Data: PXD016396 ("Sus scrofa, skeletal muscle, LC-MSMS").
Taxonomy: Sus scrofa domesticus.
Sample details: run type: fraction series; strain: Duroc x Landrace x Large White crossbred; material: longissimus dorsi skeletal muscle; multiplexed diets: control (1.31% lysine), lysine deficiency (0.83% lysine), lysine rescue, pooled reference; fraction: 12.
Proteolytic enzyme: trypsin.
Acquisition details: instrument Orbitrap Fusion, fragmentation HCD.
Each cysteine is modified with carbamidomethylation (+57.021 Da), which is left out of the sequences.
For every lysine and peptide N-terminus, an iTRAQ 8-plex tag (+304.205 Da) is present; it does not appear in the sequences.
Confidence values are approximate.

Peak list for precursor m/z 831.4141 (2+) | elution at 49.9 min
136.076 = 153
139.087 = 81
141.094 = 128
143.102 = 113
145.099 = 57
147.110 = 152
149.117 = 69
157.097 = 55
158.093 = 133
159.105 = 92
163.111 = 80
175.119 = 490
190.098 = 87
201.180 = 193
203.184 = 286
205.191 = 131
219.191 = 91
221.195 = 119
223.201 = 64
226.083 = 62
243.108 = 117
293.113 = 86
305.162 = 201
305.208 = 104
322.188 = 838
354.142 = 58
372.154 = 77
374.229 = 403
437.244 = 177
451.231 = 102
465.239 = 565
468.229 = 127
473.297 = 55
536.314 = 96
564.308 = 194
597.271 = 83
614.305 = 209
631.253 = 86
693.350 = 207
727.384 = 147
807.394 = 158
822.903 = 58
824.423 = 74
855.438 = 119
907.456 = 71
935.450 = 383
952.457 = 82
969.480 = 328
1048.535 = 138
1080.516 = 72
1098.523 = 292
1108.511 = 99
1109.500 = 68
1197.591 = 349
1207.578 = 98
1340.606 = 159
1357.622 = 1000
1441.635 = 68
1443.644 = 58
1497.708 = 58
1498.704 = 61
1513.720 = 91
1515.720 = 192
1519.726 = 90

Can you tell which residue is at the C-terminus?
It is arginine (R).

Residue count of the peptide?
Residue count: 10.

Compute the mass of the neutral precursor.
Applying (m/z − 1.00728) × 2 yields 1660.814 Da.

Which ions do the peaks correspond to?
  175.12 y1
  322.19 y2
  451.23 y3
  614.31 y4
  727.38 y5
  855.44 y6
  969.48 y7
  1098.52 y8
  1197.59 y9
  465.24 b1
  564.31 b2
  693.35 b3
  807.39 b4
  935.45 b5
  1048.54 b6
  158.09 y1-NH3
  305.16 y2-NH3
  597.27 y4-NH3
  952.46 y7-NH3
  1080.52 y8-H2O
  437.24 a1
  536.31 a2
  907.46 a5
  822.90 precursor-NH3(2+)
  243.11 int(NQ)
  293.11 int(YE)
  354.14 int(ENQ-H2O)
  372.15 int(ENQ)
  136.08 imm. Y

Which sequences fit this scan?
CVENQIYEFR, very strong